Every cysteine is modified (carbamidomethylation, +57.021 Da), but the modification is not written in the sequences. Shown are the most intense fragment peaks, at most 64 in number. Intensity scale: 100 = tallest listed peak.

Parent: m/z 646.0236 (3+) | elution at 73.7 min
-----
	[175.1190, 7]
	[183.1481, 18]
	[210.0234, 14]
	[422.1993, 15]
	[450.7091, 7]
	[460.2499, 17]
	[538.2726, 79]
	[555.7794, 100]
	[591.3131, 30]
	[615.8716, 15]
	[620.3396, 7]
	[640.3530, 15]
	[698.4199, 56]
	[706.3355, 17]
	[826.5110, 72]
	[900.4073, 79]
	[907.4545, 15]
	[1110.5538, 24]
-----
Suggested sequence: TRVVLEKPIGHDLESSR
Conf.: probable, 90%
Chemical formula: C83H142N26O27
Error: -2.5 ppm
Intensity explained: 74%
Bonds covered: 7 of 16
Taxon: Pseudomonas putida
Neutral mass: 1935.049 Da
Fragment matches: 175.12 = y1, 422.20 = y7++, 450.71 = y8++, 555.78 = y10++, 591.31 = y5, 615.87 = b11++, 640.35 = p-NH3+++, 698.42 = b6, 706.34 = y6, 826.51 = b7, 900.41 = y8, 1110.55 = y10

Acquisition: The sample under study is from Pseudomonas putida KT2440. Experimental condition: strain: PaW85 (KT2440 isogenic); material: whole cells; genotype: rluA deletion; medium: M9 glucose + casamino acids; time: mid-log phase. The digesting enzyme was trypsin. Tandem mass spectra were obtained on LTQ Orbitrap XL.